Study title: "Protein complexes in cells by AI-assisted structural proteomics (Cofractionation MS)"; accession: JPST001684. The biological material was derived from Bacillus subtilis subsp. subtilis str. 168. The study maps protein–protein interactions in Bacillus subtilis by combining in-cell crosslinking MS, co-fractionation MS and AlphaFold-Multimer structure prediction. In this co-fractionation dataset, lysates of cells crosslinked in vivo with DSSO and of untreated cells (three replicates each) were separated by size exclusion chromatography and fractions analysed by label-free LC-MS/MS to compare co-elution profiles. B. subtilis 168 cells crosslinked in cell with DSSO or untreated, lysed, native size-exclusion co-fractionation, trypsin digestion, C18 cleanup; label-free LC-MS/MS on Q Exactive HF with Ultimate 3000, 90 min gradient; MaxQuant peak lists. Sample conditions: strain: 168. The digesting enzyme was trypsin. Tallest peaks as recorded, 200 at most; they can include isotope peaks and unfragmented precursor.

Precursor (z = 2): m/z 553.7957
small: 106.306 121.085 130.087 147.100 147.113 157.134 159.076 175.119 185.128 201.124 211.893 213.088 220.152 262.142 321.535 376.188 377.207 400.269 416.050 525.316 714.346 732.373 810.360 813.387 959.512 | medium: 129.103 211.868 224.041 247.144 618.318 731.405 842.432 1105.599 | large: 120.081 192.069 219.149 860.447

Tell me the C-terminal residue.
Lysine, written K.

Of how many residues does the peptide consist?
Its length is 9 residues.

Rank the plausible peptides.
FVELAREDK
Match confidence: 0.99

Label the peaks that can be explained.
| m/z | ion |
|---|---|
| 120.081 | imm. F |
| 121.085 | imm. F isotope |
| 129.103 | y(1)-H2O |
| 130.087 | y(1)-NH3 |
| 147.113 | y(1) |
| 157.134 | internal LA-CO |
| 185.128 | internal LA |
| 219.149 | a(2) |
| 220.152 | a(2) isotope |
| 247.144 | b(2) |
| 262.142 | y(2) |
| 376.188 | b(3) |
| 618.318 | y(5) |
| 731.405 | y(6) |
| 842.432 | y(7)-H2O |
| 860.447 | y(7) |
| 959.512 | y(8) |